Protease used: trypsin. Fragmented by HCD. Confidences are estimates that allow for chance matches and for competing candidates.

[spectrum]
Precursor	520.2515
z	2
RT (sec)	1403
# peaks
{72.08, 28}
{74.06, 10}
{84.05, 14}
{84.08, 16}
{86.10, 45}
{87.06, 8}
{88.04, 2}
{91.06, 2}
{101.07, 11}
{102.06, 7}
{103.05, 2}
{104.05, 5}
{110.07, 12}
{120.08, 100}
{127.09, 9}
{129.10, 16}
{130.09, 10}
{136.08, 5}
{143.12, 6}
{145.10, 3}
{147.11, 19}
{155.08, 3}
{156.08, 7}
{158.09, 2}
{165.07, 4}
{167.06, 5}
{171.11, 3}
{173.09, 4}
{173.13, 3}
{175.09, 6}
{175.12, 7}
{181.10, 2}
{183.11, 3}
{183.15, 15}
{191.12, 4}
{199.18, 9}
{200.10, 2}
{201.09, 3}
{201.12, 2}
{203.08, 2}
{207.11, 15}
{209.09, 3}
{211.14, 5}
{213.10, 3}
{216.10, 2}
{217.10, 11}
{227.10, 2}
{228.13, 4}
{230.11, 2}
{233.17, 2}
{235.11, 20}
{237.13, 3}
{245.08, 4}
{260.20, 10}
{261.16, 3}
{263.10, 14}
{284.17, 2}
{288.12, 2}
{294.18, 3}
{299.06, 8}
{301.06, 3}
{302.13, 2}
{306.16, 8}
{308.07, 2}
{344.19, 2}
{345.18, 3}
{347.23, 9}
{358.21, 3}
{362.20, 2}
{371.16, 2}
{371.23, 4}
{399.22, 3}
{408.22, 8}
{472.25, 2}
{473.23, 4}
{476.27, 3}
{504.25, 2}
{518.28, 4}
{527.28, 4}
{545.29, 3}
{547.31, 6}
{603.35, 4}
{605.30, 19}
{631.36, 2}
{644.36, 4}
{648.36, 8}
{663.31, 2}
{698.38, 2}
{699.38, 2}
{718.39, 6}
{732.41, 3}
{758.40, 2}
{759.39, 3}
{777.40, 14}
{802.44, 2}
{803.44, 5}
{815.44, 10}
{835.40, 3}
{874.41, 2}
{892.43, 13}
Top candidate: FDETAESLK - near certain, 99%
Modifications: none
Elemental formula: C45H70N10O18
Observed mass: 1038.488 Da
Peaks accounted for:
- immonium T, 74.06
- immonium E-H2O, 84.05
- immonium K-NH3, 84.08
- immonium L/I, 86.10
- immonium D, 88.04
- immonium E, 102.06
- immonium F, 120.08
- y1-H2O, 129.10
- y1-NH3, 130.09
- y1, 147.11
- a2, 235.11
- y2, 260.20
- b2, 263.10
- internal AES, 288.12
- internal ETA, 302.13
- y3, 347.23
- y4, 476.27
- y5, 547.31
- y6, 648.36
- y7-H2O, 759.39
- y7, 777.40
- y8-H2O, 874.41
- y8, 892.43